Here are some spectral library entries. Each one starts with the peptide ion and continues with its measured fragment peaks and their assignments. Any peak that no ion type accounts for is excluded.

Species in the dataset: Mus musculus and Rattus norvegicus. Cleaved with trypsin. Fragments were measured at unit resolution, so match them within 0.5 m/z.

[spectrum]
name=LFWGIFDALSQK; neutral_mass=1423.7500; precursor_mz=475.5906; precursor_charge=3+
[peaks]
233.15[57] "a2"
257.22[48] "y2-H2O"
258.12[94] "y2-NH3"
261.20[66] "b2"
275.26[44] "y2"
331.24[94] "y6++"
362.22[662] "y3"
382.74[42] "b6++"
395.97[159] "y7-H2O++"
404.81[629] "y7++"
440.37[108] "b7++"
447.23[96] "b3"
504.22[179] "b4"
528.33[29] "y5-H2O"
532.27[56] "b9++"
546.35[353] "y5"
573.90[114] "y10-H2O++"
582.82[248] "y10++"
589.39[168] "a5"
617.35[1000] "b5"
618.49[30] "b5 M+1"
643.40[32] "y6-H2O"
656.49[21] "y11++"
661.41[448] "y6"
764.42[123] "b6"
808.56[71] "y7"
879.44[219] "b7"
950.54[255] "b8"
Confidence: confident